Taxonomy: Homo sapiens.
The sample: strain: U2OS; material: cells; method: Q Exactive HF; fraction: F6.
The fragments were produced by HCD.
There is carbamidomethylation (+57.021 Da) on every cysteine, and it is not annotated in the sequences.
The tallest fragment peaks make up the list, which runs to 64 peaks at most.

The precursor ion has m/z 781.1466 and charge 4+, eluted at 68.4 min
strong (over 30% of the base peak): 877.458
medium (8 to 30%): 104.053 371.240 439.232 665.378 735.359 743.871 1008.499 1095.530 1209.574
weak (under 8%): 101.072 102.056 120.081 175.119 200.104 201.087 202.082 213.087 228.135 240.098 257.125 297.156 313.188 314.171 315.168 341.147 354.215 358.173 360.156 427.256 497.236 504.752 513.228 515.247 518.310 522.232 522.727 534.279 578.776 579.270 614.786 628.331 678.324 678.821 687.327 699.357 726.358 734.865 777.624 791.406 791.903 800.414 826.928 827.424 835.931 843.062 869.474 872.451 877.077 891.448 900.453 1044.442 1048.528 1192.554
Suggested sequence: MN(+0.98)IKENKAMLAQLLAELNSMPDFFPVR, 65%; MNIKENKAMLAQ(+0.98)LLAELNSMPDFFPVR, 10%; MNIKEN(+0.98)KAMLAQLLAELNSMPDFFPVR, 10%
The fragments leave the site open.
Organism: Homo sapiens
Peak annotations (top candidate): imm Q 101.072, imm E 102.056, imm M 104.053, imm F 120.081, y1 175.119, int. AQ 200.104, int. AE 201.087, int. NS 202.082, int. PD 213.087, int. LN 228.135, int. LNS-18 297.156, int. LAQ 313.188, int. LAE 314.171, int. LNS 315.168, y3-17 354.215, b3 360.156, y3 371.240, int. LLAE 427.256, y7^2 439.232, y8^2 504.752, y4 518.310, y5 665.378, y12^2 726.358, y7 877.458, y8 1008.499, y9 1095.530, y10-17 1192.554, y10 1209.574